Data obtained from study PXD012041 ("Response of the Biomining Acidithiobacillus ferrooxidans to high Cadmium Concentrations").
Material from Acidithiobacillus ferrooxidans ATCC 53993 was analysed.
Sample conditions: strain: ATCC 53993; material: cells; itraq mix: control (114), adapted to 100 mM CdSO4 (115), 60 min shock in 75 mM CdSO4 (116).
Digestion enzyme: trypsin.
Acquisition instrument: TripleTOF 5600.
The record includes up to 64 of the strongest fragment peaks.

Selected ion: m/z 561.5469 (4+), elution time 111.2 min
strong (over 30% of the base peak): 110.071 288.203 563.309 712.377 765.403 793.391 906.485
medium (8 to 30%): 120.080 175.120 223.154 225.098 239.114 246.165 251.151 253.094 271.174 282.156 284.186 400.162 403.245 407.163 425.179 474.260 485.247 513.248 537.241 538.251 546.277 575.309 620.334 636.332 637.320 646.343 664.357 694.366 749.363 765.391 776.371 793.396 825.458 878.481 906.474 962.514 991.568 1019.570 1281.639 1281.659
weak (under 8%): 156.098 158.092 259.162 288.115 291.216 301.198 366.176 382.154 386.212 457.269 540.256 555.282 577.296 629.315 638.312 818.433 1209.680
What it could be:
1. (+144.10)-RFDTEILFDHIHTADLR [almost certain]
Mods: an iTRAQ 4-plex tag on the N-terminus | Molecular formula: C98[13C]3H155N28[15N]O29 | Mass error: -1.4 ppm | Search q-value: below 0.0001 | From protein: Thioredoxin reductase (trxB, A0A2W1KTR6) | Position in protein: 81-97 | Taxon: Acidithiobacillus ferrooxidans | Precursor neutral mass: 2242.158 Da | Order not fixed by the main ion series: R1-D3, F8-D9, A14-D15
Interpreted peaks: 288.203: y2, 110.071: imm(H), 712.377: y6, 765.403: a5, 563.309: b3, 906.485: b6, 575.309: y5, 282.156: b3^2, 1281.659: b9, 793.396: b5, 878.481: a6, 825.458: y7, 546.277: b3-17, 175.120: y1, 120.080: imm(F), 400.162: internal-FDH, 646.343: b4-18, 776.371: b5-17, 253.094: internal-DH, 1019.570: b7, 425.179: internal-HTAD, 694.366: y6-18, 271.174: y2-17, 513.248: internal-LFDH, 991.568: a7, 239.114: internal-HT, 664.357: b4, 225.098: internal-DH-28, 251.151: internal-HI, 474.260: y4, 223.154: internal-HI-28, 962.514: y8, 366.176: internal-DHI, 158.092: y1-17, 457.269: internal-TEIL